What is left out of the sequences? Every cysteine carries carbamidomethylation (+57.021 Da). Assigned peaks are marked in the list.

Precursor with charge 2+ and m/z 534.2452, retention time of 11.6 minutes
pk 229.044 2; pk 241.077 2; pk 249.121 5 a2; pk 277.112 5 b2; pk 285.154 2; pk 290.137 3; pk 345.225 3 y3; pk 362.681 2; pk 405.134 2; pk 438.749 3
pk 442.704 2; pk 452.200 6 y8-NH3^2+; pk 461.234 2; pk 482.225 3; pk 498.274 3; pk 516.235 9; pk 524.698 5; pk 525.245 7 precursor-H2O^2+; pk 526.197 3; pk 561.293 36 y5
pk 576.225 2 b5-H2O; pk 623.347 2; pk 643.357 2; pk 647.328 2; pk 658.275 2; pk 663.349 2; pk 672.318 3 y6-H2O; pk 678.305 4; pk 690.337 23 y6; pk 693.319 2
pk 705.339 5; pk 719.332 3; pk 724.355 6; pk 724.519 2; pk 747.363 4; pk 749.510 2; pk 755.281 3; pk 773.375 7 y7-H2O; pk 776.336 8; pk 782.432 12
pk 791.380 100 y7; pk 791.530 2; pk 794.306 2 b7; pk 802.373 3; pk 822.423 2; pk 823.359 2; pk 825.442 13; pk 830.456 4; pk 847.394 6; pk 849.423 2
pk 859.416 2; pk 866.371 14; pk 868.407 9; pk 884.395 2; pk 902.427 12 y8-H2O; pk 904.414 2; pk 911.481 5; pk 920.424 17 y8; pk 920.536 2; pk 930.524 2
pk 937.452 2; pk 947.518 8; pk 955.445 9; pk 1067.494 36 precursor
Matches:
1) FETESEAVR: 99%
Mods: none
Explained intensity: 58%
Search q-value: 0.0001
Protein's organism: Periconia digitata
Residues whose order the peaks leave open: S5-E6, V8-R9

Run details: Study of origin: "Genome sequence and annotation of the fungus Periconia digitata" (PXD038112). The sample is from Periconia digitata. Sample details: strain: Y3 (CNCM I-4278); material: mycelium. The digest was prepared with trypsin. The mass spectrometer used for acquisition was timsTOF Pro.